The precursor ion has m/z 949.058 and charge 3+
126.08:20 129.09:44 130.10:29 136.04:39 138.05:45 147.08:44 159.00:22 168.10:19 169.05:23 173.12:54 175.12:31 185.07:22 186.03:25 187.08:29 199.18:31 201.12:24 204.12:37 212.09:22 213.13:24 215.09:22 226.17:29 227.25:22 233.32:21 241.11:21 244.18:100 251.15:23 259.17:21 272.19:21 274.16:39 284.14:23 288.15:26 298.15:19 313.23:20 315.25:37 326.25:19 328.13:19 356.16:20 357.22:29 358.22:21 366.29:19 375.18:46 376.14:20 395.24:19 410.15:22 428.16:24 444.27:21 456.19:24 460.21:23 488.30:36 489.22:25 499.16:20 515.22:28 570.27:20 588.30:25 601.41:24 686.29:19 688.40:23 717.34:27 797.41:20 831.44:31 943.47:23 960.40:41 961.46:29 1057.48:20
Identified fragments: y1 (147.08), y2 (244.18), y3 (315.25), y4 (444.27), y5 (515.22), y7 (717.34), y8 (831.44), y9 (960.40), b2 (212.09), b3 (375.18), b4 (488.30), b5 (601.41), b6 (688.40), y1-H2O (129.09), y2-H2O (226.17), y3-NH3 (298.15), b3-H2O (357.22), b9-H2O (1057.48), immonium Y (136.04), y9 13C (961.46)
Likeliest peptide: NPYLLSEEEDGDGDAS[+79.9663]IENSDAEAPK [fair] or NPYLLS[+79.9663]EEEDGDGDASIENSDAEAPK [speculative]
The fragments leave the site open.
Source protein: Ribosome quality control complex subunit NEMF (Nemf, Q8CCP0); Protein positions: 412-437; Precursor neutral mass: 2844.152 Da

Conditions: Origin (species): Mus musculus. The mass spectrometer was Orbitrap Fusion Lumos. The fragment scans are low resolution (about ±0.5 m/z).